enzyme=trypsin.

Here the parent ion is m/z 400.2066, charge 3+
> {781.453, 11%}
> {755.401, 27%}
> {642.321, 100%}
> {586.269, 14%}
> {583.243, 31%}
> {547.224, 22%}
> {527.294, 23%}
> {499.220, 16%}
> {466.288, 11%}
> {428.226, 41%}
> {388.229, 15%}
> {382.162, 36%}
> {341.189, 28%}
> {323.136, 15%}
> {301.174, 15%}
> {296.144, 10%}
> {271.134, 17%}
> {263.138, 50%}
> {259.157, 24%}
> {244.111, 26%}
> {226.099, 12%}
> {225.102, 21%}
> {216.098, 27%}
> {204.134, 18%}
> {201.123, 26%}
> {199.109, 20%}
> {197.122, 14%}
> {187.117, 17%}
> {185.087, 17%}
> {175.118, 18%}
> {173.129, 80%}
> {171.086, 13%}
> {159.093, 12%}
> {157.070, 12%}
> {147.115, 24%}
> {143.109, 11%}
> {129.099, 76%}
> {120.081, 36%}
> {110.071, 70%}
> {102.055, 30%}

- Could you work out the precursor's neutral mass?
  First m/z − 1.00728, then × 3: 1197.598 Da.

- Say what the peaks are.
  y1 at 147.115, y2 at 204.134, y3 at 341.189, y4 at 428.226, y5 at 527.294, y6 at 642.321, y7 at 755.401, a2 at 216.098, imm. E at 102.055, imm. H at 110.071

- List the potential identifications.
  NELSIDVSHGK (confident)

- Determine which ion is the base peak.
  m/z 642.321, ion y6, the last 6 residues (DVSHGK), charge 1+.

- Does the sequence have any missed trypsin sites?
  None were missed.